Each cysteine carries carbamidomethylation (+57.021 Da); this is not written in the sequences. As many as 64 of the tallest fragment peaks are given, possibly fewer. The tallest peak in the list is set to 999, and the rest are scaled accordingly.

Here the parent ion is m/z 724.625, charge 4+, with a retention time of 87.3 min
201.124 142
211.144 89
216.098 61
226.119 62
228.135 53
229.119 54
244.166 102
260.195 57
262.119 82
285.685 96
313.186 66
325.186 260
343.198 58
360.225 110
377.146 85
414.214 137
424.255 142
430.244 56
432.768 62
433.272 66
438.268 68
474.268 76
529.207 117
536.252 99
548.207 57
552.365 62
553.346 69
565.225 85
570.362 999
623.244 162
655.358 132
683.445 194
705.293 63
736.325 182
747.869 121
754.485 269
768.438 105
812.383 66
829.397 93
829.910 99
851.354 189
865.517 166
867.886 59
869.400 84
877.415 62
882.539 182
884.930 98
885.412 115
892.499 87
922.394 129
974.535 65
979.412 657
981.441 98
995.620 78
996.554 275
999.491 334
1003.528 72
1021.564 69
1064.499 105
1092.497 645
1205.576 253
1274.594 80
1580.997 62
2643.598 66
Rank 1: [Acetyl]-ADQEHIDAGLLSTNFDMIQALPLNVK - confident, 99%
Calculated monoisotopic mass: 2894.4484 Da
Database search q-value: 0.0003
Marked peaks: y3 = 360.23 | y5 = 570.36 | y5^2 = 285.69 | y6 = 683.45 | y7 = 754.49 | y8 = 882.54 | y9 = 995.62 | b5 = 623.24 | b6 = 736.33 | b7 = 851.35 | b8 = 922.39 | b9 = 979.41 | b10 = 1092.50 | b11 = 1205.58 | b16^2 = 885.41 | y3-NH3 = 343.20 | y8-NH3 = 865.52 | b12-H2O = 1274.59 | a10 = 1064.50 | internal LS = 201.12 | internal LP = 211.14 | internal TN = 216.10 | internal LN = 228.14 | internal ID = 229.12 | internal NF = 262.12 | internal IQA = 313.19 | internal PLN = 325.19 | internal NFD = 377.15 | internal PLNV = 424.26 | internal LPLN = 438.27

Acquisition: The proteins had been digested by trypsin. Ions fragmented via HCD.